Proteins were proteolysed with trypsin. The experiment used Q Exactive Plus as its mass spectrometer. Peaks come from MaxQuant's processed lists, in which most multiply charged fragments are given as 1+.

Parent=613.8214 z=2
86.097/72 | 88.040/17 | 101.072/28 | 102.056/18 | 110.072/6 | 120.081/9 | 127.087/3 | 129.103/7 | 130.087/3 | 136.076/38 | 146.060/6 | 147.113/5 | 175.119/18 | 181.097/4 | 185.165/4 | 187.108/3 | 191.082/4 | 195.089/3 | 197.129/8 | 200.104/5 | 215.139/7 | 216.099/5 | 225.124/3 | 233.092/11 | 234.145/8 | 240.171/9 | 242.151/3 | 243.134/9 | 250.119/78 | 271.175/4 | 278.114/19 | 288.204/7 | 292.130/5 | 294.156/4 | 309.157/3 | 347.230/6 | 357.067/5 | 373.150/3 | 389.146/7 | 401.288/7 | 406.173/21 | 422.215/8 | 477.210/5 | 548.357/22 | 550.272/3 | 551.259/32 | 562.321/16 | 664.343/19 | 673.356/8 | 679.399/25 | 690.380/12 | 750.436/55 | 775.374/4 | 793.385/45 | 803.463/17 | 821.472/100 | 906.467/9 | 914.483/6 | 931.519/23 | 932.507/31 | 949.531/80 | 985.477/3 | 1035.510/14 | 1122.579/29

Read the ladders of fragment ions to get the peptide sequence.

For precursor m/z 613.8214 and charge 2+: neutral mass 1225.628 Da.

Starting from water plus a proton (19.018), the y series reads from the C-terminus:
y1 175.119: +156.101 = R
y2 288.204: +113.085 = L/I
y3 401.288: +113.084 = L/I
y4 548.357: +147.069 = F
y5 679.399: +131.042 = M
y6 750.436: +71.037 = A
y7 821.472: +71.036 = A
y8 949.531: +128.059 = Q
Step from the final y ion to the whole peptide (MH+): 277.10 = maybe N + Y; order not shown

b series, read from the N-terminus, starting from a proton (1.007):
b2 278.114: +277.107 = maybe N + Y; order not shown
b3 406.173: +128.059 = Q
b4 477.210: +71.037 = A

Together the steps give <277.107>QAAMFLLR, with each open stretch written as its mass. Leu and Ile weigh the same, so both are written L.

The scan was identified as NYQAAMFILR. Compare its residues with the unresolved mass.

277.107 Da is NY, whose residues add up to 277.106.
Whole peptide: calculated 1225.628 Da, measured 1225.628.

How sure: 0.99
Peaks accounted for:
- imm. L/I, 86.097
- imm. Q, 101.072
- imm. F, 120.081
- imm. Y, 136.076
- y1, 175.119
- QA internal, 200.104
- a2, 250.119
- y2-NH3, 271.175
- b2, 278.114
- y2, 288.204
- YQ internal, 292.130
- b3-NH3, 389.146
- y3, 401.288
- b3, 406.173
- b4, 477.210
- y4, 548.357
- y5, 679.399
- y6, 750.436
- y7, 821.472
- y8-NH3, 932.507
- y8, 949.531